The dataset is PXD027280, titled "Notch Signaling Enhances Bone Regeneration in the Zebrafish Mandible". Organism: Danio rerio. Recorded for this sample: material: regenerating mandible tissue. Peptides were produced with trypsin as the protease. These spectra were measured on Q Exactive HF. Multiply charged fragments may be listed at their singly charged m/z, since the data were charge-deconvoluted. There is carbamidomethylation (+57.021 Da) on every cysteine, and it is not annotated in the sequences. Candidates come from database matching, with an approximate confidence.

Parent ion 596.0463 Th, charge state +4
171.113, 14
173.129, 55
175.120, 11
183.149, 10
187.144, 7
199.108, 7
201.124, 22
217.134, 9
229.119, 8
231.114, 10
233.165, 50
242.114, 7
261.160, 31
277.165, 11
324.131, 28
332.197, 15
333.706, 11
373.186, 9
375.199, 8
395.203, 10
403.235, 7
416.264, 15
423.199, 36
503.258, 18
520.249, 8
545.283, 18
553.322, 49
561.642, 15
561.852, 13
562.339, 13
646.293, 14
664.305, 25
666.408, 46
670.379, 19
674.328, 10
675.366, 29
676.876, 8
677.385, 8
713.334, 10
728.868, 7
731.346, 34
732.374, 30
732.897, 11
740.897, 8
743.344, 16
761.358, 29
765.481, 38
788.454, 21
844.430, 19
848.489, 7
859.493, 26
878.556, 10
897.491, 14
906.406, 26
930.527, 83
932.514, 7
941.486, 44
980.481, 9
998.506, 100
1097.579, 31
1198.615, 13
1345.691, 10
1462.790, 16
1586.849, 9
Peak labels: 998.506 y10; 941.486 y9; 423.199 b4; 731.346 y7; 1097.579 y11; 732.374 y21^3; 761.358 b8; 324.131 b3; 664.305 b7; 844.430 y8; 545.283 y5; 743.344 b8-H2O; 646.293 b7-H2O; 1198.615 y12; 1345.691 y13; 674.328 y6; 713.334 y7-H2O; 395.203 a4; 373.186 int PFQ; 520.249 b5; 728.868 y14-NH3^2; 242.114 int PGS
Sequence: GEHVPGSPFQFTVGPLGEGGFHK
ID confidence: 99%
Theoretical neutral mass: 2380.1600 Da
Species: Danio rerio